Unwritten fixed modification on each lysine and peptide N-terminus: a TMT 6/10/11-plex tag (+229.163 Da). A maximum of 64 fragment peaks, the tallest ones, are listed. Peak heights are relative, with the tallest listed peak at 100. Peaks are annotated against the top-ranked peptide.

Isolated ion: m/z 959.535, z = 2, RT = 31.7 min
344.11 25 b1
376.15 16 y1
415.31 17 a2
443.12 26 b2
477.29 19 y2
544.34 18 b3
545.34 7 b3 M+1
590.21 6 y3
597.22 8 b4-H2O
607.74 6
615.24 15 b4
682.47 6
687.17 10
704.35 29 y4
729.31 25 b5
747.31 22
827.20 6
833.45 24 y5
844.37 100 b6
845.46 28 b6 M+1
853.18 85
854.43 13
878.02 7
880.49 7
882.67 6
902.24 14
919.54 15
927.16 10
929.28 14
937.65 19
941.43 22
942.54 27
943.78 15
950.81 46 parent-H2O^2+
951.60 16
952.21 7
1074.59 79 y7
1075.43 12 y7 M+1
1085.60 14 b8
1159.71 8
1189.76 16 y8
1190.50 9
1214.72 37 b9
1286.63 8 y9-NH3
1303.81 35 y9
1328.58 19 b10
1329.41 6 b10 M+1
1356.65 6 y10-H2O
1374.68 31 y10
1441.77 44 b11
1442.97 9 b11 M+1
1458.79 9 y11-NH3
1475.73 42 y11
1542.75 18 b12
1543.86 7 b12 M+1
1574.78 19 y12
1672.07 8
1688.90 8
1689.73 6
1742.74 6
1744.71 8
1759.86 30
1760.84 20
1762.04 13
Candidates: {"NVTANDLQENITK": "99%"}
Modified residues: only the fixed ones
Theoretical neutral mass: 1917.0573 Da
Matched intensity: 65%
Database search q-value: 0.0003
Protein match: Rho GTPase-activating protein 19 (ARHGAP19, Q14CB8)
Residues: 280-292
Species: Homo sapiens

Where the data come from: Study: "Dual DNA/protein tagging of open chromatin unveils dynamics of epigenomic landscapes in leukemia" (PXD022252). Biological source: Homo sapiens. Conditions of this sample: material: nuclear lysate; extract: streptavidin enrichment of biotin-tagged chromatin proteins. Digestion protease: trypsin. The mass spectrometer used was LTQ Orbitrap, with CID as the fragmentation method. The fragment scans are low resolution (about ±0.5 m/z).